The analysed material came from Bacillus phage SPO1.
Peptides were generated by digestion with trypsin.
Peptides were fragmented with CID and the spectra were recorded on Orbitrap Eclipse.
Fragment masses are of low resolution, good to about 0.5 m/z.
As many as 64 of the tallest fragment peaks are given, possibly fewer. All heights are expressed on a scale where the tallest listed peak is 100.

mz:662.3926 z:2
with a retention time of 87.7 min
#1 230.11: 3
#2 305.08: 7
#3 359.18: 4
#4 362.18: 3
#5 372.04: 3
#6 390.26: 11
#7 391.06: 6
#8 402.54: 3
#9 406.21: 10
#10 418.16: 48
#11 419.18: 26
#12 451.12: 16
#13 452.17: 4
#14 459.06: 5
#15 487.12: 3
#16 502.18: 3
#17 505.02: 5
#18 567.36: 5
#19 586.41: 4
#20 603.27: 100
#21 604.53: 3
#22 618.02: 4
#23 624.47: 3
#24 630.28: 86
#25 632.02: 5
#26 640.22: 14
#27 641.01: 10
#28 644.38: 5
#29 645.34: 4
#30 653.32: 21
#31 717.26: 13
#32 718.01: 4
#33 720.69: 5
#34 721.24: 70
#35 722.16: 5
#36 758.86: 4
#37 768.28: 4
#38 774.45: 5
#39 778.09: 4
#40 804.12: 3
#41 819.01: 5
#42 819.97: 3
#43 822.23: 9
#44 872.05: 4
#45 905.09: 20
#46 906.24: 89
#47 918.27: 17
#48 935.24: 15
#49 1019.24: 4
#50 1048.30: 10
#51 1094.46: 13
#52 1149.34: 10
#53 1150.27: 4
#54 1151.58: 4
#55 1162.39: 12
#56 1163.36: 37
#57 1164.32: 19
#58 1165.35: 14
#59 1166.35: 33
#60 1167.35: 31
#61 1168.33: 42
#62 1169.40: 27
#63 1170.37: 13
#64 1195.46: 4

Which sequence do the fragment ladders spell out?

Precursor m/z 662.3926, charge 2+, neutral mass 1322.771 Da.

Start at 19.018 (water plus a proton) and follow the y series from the C-terminus:
y? 502.18: +483.16 = unidentified residues
y? 603.27: +101.09 = T
y? 918.27: +315.00 = maybe E + W; order not shown
Difference between MH+ and the last y ion: 405.51 = T with the terminal +304.21

b ions: N-terminus first, starting mass one proton (1.007):
b1 406.21: +405.20 = T with the terminal +304.21
b2 505.02: +98.81 = V
b4 721.24: +216.22 = maybe C + L/I, or D + T, or E + S; order not shown
b5 822.23: +100.99 = T
b6 935.24: +113.01 = L/I
b7 1048.30: +113.06 = L/I
b8 1149.34: +101.04 = T
Subtract the last b ion from the whole peptide (MH+, less water): 156.43 = R

Partial sequence: [TMTpro]-TV{216.22}TLLTR. Any L could be I.

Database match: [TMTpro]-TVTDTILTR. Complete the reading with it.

216.22 Da is TD, whose residues add up to 216.075.
Whole peptide: calculated 1322.773 Da, measured 1322.771.

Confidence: 99%
Interpreted peaks:
| m/z | ion |
|---|---|
| 372.04 | y3-NH3 |
| 406.21 | b1 |
| 487.12 | b2-H2O |
| 502.18 | y4 |
| 505.02 | b2 |
| 603.27 | y5 |
| 653.32 | p-H2O 2+ |
| 721.24 | b4 |
| 722.16 | b4 isotope |
| 822.23 | b5 |
| 918.27 | y8 |
| 935.24 | b6 |
| 1048.30 | b7 |
| 1149.34 | b8 |
| 1150.27 | b8 isotope |